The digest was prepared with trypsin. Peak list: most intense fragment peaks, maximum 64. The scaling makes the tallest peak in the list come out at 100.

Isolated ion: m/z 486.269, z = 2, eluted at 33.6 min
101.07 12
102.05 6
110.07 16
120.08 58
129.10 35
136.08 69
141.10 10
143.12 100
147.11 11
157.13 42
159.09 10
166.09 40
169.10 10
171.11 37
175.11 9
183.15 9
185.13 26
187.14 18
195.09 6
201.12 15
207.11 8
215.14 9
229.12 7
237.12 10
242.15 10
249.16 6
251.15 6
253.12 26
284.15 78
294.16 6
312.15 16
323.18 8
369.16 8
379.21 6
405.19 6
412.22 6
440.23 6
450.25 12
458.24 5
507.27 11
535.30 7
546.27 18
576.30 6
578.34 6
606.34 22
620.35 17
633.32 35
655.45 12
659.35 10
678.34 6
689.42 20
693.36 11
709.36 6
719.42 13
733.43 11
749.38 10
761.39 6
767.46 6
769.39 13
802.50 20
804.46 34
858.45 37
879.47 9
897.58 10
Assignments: 101.07 = immonium Q, 110.07 = immonium H, 120.08 = immonium F, 157.13 = a2+, 166.09 = y1+, 185.13 = b2+, 253.12 = y2+, 294.16 = int. HGV, 379.21 = int. QLH, 546.27 = y5+, 620.35 = b6+, 659.35 = y6+, 719.42 = b7+, 769.39 = y7-H2O+, 858.45 = y8+
Plausible peptides:
  IAQLHGVSF (very strong, 99%)
Bonds covered: 7 of 8
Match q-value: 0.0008
Precursor neutral mass: 970.523 Da